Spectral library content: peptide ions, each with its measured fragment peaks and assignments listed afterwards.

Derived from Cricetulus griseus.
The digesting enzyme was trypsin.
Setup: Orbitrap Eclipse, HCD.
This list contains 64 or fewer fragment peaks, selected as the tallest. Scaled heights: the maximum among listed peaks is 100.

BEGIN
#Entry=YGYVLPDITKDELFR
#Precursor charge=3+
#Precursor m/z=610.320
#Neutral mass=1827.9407
(175.090,3%), (175.119,5%) <y1>, (183.149,3%), (185.093,2%) <int PD-CO>
(185.165,7%) <int VL-CO>, (187.143,2%) <int IT-CO>, (193.097,14%) <a2>, (201.124,3%)
(203.083,2%) <b2-H2O>, (213.087,12%) <int PD>, (213.159,3%) <int VL>, (215.138,3%) <int IT>
(221.091,28%) <b2>, (233.163,2%) <int LF-CO>, (235.108,6%), (235.144,12%) <int YV-CO>
(239.096,3%), (243.134,3%) <int EL>, (261.158,3%) <int LF>, (263.102,4%)
(263.139,13%) <int YV>, (275.139,4%), (281.052,3%), (299.062,5%)
(320.160,19%) <int GYV>, (322.186,2%) <y2>, (326.170,11%) <int LPD>, (355.069,33%)
(384.155,14%) <b3>, (415.039,3%), (427.219,2%) <int PDIT>, (433.243,2%) <int GYVL>
(435.273,3%) <y3>, (454.746,2%) <y7²⁺>, (455.234,2%), (500.225,4%)
(511.286,8%) <y8²⁺>, (540.308,2%), (546.764,2%), (564.314,4%) <y4>
(568.802,7%) <y9²⁺>, (601.300,2%), (608.322,3%) <y10-H2O²⁺>, (617.326,100%) <y10²⁺>
(670.333,3%), (673.868,44%) <y11²⁺>, (679.338,11%) <y5>, (716.412,2%)
(723.401,11%) <y12²⁺>, (773.451,4%), (787.467,2%), (804.935,7%) <y13²⁺>
(807.433,9%) <y6>, (833.445,12%) <y14²⁺>, (844.487,4%), (908.480,18%) <y7>
(918.462,2%), (947.580,2%), (976.536,3%), (1021.566,7%) <y8>
(1136.590,6%) <y9>, (1233.644,46%) <y10>, (1346.715,4%), (1347.726,4%)
END
Certainty: confident

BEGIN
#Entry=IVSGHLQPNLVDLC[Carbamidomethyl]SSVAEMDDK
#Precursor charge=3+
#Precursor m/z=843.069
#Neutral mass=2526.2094
(174.160,28%), (185.164,31%) <a2>, (201.123,30%) <int DL-CO>, (212.104,21%) <int PN>
(213.159,20%) <b2>, (229.119,18%) <int DL>, (262.140,22%) <y2>, (301.115,19%)
(376.167,13%), (389.149,13%) <int DLC[Carbamidomethyl]>, (473.756,46%) <b9²⁺>, (493.782,22%)
(494.267,20%) <b5>, (508.209,31%) <y4>, (530.301,60%) <b10²⁺>, (539.281,30%) <int PNLVD>
(541.305,18%), (584.305,30%), (589.822,25%), (607.361,19%) <b6>
(637.241,21%) <y5>, (637.358,18%) <b12²⁺>, (637.852,24%), (640.419,15%)
(651.824,18%), (655.354,19%), (708.281,67%) <y6>, (724.363,13%)
(735.414,98%) <b7>, (779.379,14%), (790.431,16%), (807.372,34%)
(808.402,15%) <b15-H2O²⁺>, (825.402,21%), (833.891,14%), (851.437,14%)
(894.389,44%) <y8>, (946.503,47%) <b9>, (981.411,79%) <y9>, (986.551,100%)
(1029.557,18%), (1057.582,20%), (1059.609,44%) <b10>, (1060.596,25%)
(1061.544,19%), (1070.515,14%), (1081.604,49%), (1087.603,16%)
(1134.023,16%), (1141.437,63%) <y10>, (1142.457,35%), (1152.125,25%)
(1158.654,22%) <b11>, (1192.547,18%), (1204.668,20%), (1254.543,37%) <y11>
(1273.672,45%) <b12>, (1274.699,26%), (1305.701,35%), (1309.711,27%)
(1315.665,24%), (1369.569,64%) <y12>, (1386.760,20%) <b13>, (1468.626,18%) <y13>
END
Certainty: probable

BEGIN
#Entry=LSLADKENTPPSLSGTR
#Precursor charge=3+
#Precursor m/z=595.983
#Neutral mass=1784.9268
(159.112,32%), (173.128,30%) <a2>, (175.119,32%) <y1>, (187.107,30%)
(197.128,12%), (201.123,26%) <b2>, (214.154,11%), (226.116,7%)
(276.064,14%), (296.195,12%) <b3-H2O>, (304.161,34%), (321.151,7%)
(345.221,6%), (359.197,20%) <y7²⁺>, (378.717,8%), (407.724,100%) <y8²⁺>
(420.221,14%) <y4>, (423.193,7%), (425.232,21%), (425.728,7%)
(492.213,6%), (522.216,7%), (533.306,9%) <y5>, (547.281,17%)
(558.188,16%), (578.265,8%), (579.246,8%), (586.320,9%)
(586.788,23%), (587.299,25%), (608.659,11%), (620.337,16%) <y6>
(635.306,9%), (660.359,7%), (701.337,8%), (717.388,88%) <y7>
(728.360,11%) <y14-NH3²⁺>, (736.870,14%) <y14²⁺>, (756.441,26%), (757.434,10%)
(772.380,12%), (774.406,17%), (775.397,6%), (785.863,8%)
(793.413,17%) <y15²⁺>, (803.462,20%), (814.441,60%) <y8>, (821.369,9%)
(828.412,7%) <y16-NH3²⁺>, (836.929,17%) <y16²⁺>, (849.431,7%), (871.438,8%)
(903.438,8%), (915.488,9%) <y9>, (916.542,11%), (928.472,7%)
(932.394,7%), (949.417,9%), (954.485,11%) <b9-H2O>, (972.494,18%) <b9>
(973.485,8%), (1004.503,24%), (1029.538,10%) <y10>, (1158.545,7%)
END
Certainty: confident